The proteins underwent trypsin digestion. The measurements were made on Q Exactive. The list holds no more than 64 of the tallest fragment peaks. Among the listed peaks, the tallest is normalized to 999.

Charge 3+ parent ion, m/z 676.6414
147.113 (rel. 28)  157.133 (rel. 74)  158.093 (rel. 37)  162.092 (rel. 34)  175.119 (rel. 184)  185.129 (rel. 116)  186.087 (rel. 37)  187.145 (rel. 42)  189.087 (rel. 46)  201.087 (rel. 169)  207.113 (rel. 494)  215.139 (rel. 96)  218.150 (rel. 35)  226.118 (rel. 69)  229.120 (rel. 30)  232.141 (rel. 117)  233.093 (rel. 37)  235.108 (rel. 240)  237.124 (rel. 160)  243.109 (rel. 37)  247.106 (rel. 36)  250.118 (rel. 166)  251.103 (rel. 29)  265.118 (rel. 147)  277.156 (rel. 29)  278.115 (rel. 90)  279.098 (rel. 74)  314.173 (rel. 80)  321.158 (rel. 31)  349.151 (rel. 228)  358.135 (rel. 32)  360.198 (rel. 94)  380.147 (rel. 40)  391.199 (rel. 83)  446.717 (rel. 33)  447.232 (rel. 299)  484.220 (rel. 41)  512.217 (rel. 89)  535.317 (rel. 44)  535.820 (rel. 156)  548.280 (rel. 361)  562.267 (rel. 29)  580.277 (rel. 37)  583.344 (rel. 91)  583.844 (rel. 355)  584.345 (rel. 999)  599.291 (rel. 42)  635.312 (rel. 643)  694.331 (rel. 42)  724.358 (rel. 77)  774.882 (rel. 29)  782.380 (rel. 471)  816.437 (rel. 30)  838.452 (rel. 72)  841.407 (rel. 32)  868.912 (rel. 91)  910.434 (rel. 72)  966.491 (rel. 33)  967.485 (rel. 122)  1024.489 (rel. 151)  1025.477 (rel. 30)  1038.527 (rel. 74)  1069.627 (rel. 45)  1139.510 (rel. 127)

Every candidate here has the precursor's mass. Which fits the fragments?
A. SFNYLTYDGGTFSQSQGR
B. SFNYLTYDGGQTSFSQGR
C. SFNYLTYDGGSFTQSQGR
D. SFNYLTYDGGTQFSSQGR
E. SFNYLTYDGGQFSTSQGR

Choose E, SFNYLTYDGGQFSTSQGR.

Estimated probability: 99%
Ions assigned:
  175.119 y1
  232.141 y2
  360.198 y3
  447.232 y4
  548.280 y5
  635.312 y6
  782.380 y7
  910.434 y8
  1024.489 y10
  1139.510 y11
  235.108 b2
  349.151 b3
  512.217 b4
  158.093 y1-17
  446.717 y8-18^2
  207.113 a2
  321.158 a3
  484.220 a4
  186.087 GQ internal
  187.145 LT-28 internal
  189.087 ST internal
  215.139 LT internal
  237.124 TY-28 internal
  243.109 GGQ internal
  247.106 TY-18 internal
  250.118 NY-28 internal
  251.103 YD-28 internal
  265.118 TY internal
  277.156 YL internal
  278.115 NY internal
  279.098 YD internal
  358.135 DGGQ internal
  380.147 TYD internal
  391.199 NYL internal